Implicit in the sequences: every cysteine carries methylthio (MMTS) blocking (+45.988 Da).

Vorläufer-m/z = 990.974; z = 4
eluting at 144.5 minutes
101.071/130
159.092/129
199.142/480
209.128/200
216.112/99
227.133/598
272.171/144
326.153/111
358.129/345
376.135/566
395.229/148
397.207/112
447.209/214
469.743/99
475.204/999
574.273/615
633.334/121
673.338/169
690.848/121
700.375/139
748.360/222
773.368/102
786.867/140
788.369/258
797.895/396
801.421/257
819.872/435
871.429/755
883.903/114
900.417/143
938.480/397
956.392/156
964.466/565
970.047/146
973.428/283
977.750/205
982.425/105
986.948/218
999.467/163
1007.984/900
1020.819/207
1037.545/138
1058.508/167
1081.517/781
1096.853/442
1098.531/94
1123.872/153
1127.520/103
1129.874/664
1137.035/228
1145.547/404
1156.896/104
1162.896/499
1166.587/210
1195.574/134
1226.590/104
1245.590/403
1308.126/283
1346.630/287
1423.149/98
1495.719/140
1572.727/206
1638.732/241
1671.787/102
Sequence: (+26)-VTCVVVDISKDDPEVQFSWFVDDVEVHTAQTQPR
Estimated confidence: very likely
Mods: an acetaldehyde adduct on the N-terminus; Theoretical neutral mass: 3959.8710 Da; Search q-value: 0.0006; Observed mass: 3959.867 Da; Residues whose order the peaks leave open: V1-T2, S9-K10, P13-E14, A29-Q32, P33-R34
Labelled peaks:
y2+ 272.171
y6+ 700.375
y7+ 801.421
y8+ 938.480
y8++ 469.743
y9+ 1037.545
y10+ 1166.587
y11++ 633.334
y12++ 690.848
y13+ 1495.719
y13++ 748.360
y14++ 797.895
y15++ 871.429
y16++ 964.466
y17++ 1007.984
y18++ 1081.517
y19++ 1145.547
y22++ 1308.126
y24++ 1423.149
y26+++ 1020.819
y27+++ 1058.508
y28+++ 1096.853
y29+++ 1129.874
y30+++ 1162.896
y32+++ 1245.590
b3+ 376.135
b4+ 475.204
b5+ 574.273
b6+ 673.338
b7+ 788.369
b12+ 1346.630
b14+ 1572.727
b14++ 786.867
b15+ 1671.787
y17-NH3++ 999.467
y19-NH3++ 1137.035
b2-H2O+ 209.128
b3-H2O+ 358.129
a2+ 199.142
a4+ 447.209
Imm-Q 101.071
Imm-W 159.092

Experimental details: Cleaved with trypsin. The instrument was LTQ Orbitrap Elite.